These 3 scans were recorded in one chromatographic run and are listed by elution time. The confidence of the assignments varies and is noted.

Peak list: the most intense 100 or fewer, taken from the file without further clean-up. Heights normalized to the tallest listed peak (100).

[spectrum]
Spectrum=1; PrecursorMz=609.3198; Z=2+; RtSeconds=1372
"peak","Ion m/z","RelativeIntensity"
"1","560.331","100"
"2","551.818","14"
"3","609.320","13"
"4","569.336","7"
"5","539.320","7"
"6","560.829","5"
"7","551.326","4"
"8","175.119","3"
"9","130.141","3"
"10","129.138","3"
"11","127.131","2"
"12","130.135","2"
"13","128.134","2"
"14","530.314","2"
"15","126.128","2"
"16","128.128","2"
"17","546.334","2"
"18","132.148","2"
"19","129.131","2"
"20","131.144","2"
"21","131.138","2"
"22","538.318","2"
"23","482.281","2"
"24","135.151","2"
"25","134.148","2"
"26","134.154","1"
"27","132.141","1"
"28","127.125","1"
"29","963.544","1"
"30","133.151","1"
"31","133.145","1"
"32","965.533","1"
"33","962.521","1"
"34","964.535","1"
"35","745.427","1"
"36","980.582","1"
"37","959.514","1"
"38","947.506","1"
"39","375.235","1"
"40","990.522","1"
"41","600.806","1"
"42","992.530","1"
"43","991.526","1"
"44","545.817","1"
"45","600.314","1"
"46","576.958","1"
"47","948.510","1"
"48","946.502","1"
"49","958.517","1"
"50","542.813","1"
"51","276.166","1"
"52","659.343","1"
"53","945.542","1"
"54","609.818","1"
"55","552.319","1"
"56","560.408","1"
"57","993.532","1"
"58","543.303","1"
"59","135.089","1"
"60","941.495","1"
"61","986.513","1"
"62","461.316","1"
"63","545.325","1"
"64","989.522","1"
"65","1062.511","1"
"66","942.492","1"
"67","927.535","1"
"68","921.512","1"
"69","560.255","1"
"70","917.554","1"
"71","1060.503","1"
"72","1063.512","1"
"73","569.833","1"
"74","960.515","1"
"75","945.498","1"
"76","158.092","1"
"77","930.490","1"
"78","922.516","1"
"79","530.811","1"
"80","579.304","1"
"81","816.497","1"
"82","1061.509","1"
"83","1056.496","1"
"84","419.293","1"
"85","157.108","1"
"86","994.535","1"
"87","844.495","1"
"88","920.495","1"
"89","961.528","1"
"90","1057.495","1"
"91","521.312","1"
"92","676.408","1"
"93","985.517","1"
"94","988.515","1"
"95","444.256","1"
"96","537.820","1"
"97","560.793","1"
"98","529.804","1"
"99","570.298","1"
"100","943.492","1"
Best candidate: [TMTpro]-RS[Phospho]QSVTR
Confidence: toss-up
Competing matches: [TMTpro]-RSQS[Phospho]VTR (toss-up); [TMTpro]-RSQSVT[Phospho]R (long shot)
Marked peaks (first sequence):
175.119 → y(1)+
276.166 → y(2)+
375.235 → y(3)+
461.316 → b(1)+
157.108 → y(1)-H2O+
158.092 → y(1)-NH3+
444.256 → y(4)-H2O+
659.343 → y(6)-H3PO4+
745.427 → b(4)-H3PO4+
844.495 → b(5)-H3PO4+
945.542 → b(6)-H3PO4+
560.331 → precursor-H3PO4++
600.314 → precursor-H2O++
600.806 → precursor-NH3++
609.320 → precursor++
126.128 → reporter ion
127.125 → reporter ion
127.131 → reporter ion
128.128 → reporter ion
128.134 → reporter ion
129.131 → reporter ion
129.138 → reporter ion
130.135 → reporter ion
130.141 → reporter ion
131.138 → reporter ion
131.144 → reporter ion
132.141 → reporter ion
132.148 → reporter ion
133.145 → reporter ion
133.151 → reporter ion
134.148 → reporter ion
134.154 → reporter ion
135.151 → reporter ion
560.829 → precursor-H3PO4++ 13C
609.818 → precursor++ 13C

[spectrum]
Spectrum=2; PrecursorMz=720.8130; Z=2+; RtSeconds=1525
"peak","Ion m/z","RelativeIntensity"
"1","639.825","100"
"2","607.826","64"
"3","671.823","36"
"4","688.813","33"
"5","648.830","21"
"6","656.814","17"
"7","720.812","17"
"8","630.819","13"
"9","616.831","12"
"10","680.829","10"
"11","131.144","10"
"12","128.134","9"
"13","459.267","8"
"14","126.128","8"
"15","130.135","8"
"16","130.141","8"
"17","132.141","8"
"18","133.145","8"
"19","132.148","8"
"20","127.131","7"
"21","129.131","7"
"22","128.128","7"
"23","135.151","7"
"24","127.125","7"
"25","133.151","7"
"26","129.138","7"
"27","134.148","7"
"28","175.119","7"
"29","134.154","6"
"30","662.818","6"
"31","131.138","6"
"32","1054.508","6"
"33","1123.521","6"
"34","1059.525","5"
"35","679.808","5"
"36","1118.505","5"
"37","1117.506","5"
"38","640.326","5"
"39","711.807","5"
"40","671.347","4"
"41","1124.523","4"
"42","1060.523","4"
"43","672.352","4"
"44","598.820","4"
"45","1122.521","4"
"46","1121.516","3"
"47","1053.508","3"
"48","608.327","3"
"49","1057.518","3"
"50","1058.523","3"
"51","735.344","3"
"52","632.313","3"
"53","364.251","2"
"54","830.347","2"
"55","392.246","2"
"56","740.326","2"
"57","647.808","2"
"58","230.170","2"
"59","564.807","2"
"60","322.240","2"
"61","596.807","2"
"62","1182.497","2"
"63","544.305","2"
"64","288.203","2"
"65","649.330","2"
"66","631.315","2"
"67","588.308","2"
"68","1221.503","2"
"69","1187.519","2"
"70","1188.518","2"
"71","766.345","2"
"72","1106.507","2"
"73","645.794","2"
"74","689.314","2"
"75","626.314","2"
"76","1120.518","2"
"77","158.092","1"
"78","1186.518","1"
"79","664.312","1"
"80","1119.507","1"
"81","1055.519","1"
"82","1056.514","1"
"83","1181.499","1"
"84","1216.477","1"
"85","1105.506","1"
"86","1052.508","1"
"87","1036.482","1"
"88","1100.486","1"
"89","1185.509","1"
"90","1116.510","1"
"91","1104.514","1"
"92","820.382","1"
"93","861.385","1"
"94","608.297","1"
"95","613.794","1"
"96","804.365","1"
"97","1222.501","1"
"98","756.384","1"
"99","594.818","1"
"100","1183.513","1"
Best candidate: [TMTpro]-SM[Oxidation]S[Phospho]M[Oxidation]EGNIR
Confidence: very likely
Competing matches: none found
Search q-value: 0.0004
Residues whose order the peaks leave open: M2-S3, G6-N7
Marked peaks:
175.119 → y(1)+
288.203 → y(2)+
459.267 → y(4)+
588.308 → y(5)+
735.344 → y(6)+
392.246 → b(1)+
158.092 → y(1)-NH3+
671.347 → y(6)-CH4SO+
804.365 → y(7)-H3PO4+
608.297 → b(3)-H3PO4+
364.251 → a(1)+
671.823 → precursor-H3PO4++
688.813 → precursor-CH4SO++
711.807 → precursor-H2O++
720.812 → precursor++
126.128 → reporter ion
127.125 → reporter ion
127.131 → reporter ion
128.128 → reporter ion
128.134 → reporter ion
129.131 → reporter ion
129.138 → reporter ion
130.135 → reporter ion
130.141 → reporter ion
131.138 → reporter ion
131.144 → reporter ion
132.141 → reporter ion
132.148 → reporter ion
133.145 → reporter ion
133.151 → reporter ion
134.148 → reporter ion
134.154 → reporter ion
135.151 → reporter ion
689.314 → precursor-CH4SO++ 13C

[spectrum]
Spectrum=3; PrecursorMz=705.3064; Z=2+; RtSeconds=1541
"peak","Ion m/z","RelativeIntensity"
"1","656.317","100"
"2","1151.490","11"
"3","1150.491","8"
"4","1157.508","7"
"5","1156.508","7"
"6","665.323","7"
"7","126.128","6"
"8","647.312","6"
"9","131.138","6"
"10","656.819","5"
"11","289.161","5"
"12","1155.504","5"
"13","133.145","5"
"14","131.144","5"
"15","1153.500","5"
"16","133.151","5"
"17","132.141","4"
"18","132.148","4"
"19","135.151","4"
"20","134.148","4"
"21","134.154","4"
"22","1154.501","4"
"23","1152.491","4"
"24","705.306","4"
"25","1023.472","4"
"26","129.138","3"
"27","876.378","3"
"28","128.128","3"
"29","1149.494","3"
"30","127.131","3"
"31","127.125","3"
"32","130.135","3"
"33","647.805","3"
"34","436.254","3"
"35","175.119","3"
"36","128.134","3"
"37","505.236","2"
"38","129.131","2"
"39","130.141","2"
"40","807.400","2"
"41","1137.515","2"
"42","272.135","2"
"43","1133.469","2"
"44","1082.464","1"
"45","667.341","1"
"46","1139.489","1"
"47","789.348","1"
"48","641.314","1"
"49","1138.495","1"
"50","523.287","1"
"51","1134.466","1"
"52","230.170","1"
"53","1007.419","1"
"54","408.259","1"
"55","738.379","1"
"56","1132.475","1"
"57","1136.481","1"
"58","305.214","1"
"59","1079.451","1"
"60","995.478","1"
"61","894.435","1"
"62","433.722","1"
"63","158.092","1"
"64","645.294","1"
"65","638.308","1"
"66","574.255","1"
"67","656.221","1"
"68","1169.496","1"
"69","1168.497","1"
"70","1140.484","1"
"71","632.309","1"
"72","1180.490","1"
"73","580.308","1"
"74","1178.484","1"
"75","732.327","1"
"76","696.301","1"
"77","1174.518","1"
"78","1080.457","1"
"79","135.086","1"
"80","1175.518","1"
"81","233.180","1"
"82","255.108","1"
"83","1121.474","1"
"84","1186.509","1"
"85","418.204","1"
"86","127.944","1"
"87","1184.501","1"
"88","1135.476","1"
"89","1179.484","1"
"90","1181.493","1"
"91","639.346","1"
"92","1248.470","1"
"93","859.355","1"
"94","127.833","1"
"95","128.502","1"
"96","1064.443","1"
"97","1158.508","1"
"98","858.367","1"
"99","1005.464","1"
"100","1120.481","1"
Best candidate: [TMTpro]-MSGSAS[Phospho]SENR
Confidence: very likely
Competing matches: none found
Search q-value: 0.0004
Residues whose order the peaks leave open: none
Marked peaks:
175.119 → y(1)+
289.161 → y(2)+
418.204 → y(3)+
505.236 → y(4)+
436.254 → b(1)+
523.287 → b(2)+
580.308 → b(3)+
667.341 → b(4)+
738.379 → b(5)+
158.092 → y(1)-NH3+
272.135 → y(2)-NH3+
574.255 → y(5)-H3PO4+
645.294 → y(6)-H3PO4+
732.327 → y(7)-H3PO4+
789.348 → y(8)-H3PO4+
876.378 → y(9)-H3PO4+
807.400 → b(6)-H3PO4+
894.435 → b(7)-H3PO4+
1023.472 → b(8)-H3PO4+
1137.515 → b(9)-H3PO4+
408.259 → a(1)+
639.346 → a(4)+
656.317 → precursor-H3PO4++
696.301 → precursor-H2O++
705.306 → precursor++
305.214 → cleaved tag
126.128 → reporter ion
127.125 → reporter ion
127.131 → reporter ion
128.128 → reporter ion
128.134 → reporter ion
129.131 → reporter ion
129.138 → reporter ion
130.135 → reporter ion
130.141 → reporter ion
131.138 → reporter ion
131.144 → reporter ion
132.141 → reporter ion
132.148 → reporter ion
133.145 → reporter ion
133.151 → reporter ion
134.148 → reporter ion
134.154 → reporter ion
135.151 → reporter ion
656.819 → precursor-H3PO4++ 13C

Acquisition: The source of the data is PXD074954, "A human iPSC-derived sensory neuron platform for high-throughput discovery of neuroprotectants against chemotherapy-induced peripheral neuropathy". The biological material was derived from Homo sapiens. The digestion used trypsin. MS instrument: Orbitrap Ascend | fragmentation: HCD.